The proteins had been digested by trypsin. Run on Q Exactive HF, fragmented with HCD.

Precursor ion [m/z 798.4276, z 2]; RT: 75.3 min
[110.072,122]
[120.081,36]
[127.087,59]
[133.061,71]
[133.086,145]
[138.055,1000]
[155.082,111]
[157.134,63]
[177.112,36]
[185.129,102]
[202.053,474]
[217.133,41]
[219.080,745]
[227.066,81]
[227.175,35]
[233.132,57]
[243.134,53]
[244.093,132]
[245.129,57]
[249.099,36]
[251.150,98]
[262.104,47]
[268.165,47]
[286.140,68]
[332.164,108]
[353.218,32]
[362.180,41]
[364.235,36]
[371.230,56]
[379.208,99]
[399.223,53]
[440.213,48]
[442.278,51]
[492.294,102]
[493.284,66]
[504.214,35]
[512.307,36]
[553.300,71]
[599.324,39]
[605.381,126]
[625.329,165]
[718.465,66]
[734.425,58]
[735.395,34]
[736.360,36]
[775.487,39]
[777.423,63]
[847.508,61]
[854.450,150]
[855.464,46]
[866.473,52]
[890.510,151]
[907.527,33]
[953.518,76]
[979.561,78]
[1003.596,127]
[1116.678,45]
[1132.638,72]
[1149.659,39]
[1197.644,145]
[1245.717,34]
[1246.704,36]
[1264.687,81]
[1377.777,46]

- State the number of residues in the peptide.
  Its length is 14 residues.

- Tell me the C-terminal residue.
  Residue: asparagine (N).

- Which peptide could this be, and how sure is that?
  - AM[+15.9949]LN[+0.9840]GILLQHLLEN [almost certain]

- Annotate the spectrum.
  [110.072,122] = Imm-H
[120.081,36] = n/a
[127.087,59] = n/a
[133.061,71] = y1
[133.086,145] = n/a
[138.055,1000] = n/a
[155.082,111] = b2-CH4SO
[157.134,63] = n/a
[177.112,36] = n/a
[185.129,102] = n/a
[202.053,474] = n/a
[217.133,41] = n/a
[219.080,745] = b2
[227.066,81] = n/a
[227.175,35] = n/a
[233.132,57] = n/a
[243.134,53] = n/a
[244.093,132] = y2-H2O
[245.129,57] = n/a
[249.099,36] = n/a
[251.150,98] = n/a
[262.104,47] = y2
[268.165,47] = b3-CH4SO
[286.140,68] = LN[+0.9840]G internal
[332.164,108] = b3
[353.218,32] = n/a
[362.180,41] = n/a
[364.235,36] = HLL internal
[371.230,56] = n/a
[379.208,99] = LQH internal
[399.223,53] = LN[+0.9840]GI internal
[440.213,48] = b5-CH4SO
[442.278,51] = n/a
[492.294,102] = LLQH internal
[493.284,66] = n/a
[504.214,35] = b5
[512.307,36] = n/a
[553.300,71] = b6-CH4SO
[599.324,39] = n/a
[605.381,126] = n/a
[625.329,165] = y5
[718.465,66] = n/a
[734.425,58] = n/a
[735.395,34] = n/a
[736.360,36] = y6-NH3
[775.487,39] = n/a
[777.423,63] = n/a
[847.508,61] = n/a
[854.450,150] = n/a
[855.464,46] = n/a
[866.473,52] = y7
[890.510,151] = n/a
[907.527,33] = b9-CH4SO
[953.518,76] = b9-H2O
[979.561,78] = y8
[1003.596,127] = n/a
[1116.678,45] = n/a
[1132.638,72] = y10-NH3
[1149.659,39] = y10
[1197.644,145] = n/a
[1245.717,34] = n/a
[1246.704,36] = n/a
[1264.687,81] = y11
[1377.777,46] = y12

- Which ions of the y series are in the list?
  y1, y2, y5, y7, y8, y10, y11 and y12.

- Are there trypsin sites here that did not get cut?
  It has none.

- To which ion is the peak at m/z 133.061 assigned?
  You are looking at y1 at m/z 133.061, which corresponds to the last residue (N), charge 1+.